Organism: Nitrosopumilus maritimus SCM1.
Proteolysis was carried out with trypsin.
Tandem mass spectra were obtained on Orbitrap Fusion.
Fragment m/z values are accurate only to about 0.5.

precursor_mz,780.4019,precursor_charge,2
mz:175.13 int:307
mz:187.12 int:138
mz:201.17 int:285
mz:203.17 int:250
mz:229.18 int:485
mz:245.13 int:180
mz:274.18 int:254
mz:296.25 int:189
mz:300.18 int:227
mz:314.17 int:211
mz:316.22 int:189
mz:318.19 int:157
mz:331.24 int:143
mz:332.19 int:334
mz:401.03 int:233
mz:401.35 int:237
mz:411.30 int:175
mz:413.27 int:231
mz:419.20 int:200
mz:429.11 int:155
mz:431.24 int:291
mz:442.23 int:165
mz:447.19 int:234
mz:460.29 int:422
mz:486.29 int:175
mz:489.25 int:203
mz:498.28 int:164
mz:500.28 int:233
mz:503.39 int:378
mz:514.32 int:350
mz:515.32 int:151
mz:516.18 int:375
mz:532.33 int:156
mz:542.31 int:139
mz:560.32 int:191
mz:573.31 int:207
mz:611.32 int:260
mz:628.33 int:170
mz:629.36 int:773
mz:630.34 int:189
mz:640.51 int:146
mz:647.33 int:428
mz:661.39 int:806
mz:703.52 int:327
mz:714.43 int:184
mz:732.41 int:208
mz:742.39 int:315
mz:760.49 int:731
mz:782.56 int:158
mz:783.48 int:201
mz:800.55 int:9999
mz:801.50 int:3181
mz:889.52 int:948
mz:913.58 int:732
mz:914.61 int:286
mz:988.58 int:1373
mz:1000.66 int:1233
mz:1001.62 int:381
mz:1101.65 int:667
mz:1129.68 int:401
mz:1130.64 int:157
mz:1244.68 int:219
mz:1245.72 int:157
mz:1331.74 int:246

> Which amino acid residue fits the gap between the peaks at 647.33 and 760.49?
Observed difference: 113.16. Matching residue: leucine or isoleucine (L/I). Residue mass: 113.08.

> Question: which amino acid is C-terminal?
R, that is, arginine.

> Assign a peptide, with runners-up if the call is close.
* LDSDESIPSLSQIR (confident, 99%)

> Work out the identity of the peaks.
175.13: y1 | 201.17: a2 | 229.18: b2 | 316.22: b3 | 401.03: y7^2 | 413.27: b4-H2O | 431.24: b4 | 503.39: y4 | 542.31: b5-H2O | 560.32: b5 | 629.36: b6-H2O | 630.34: b6-H2O iso1 | 647.33: b6 | 703.52: y6 | 732.41: a7 | 742.39: b7-H2O | 760.49: b7 | 782.56: y7-H2O | 783.48: y7-NH3 | 800.55: y7 | 801.50: y7 iso1 | 913.58: y8 | 914.61: y8 iso1 | 1000.66: y9 | 1001.62: y9 iso1 | 1129.68: y10 | 1130.64: y10 iso1 | 1331.74: y12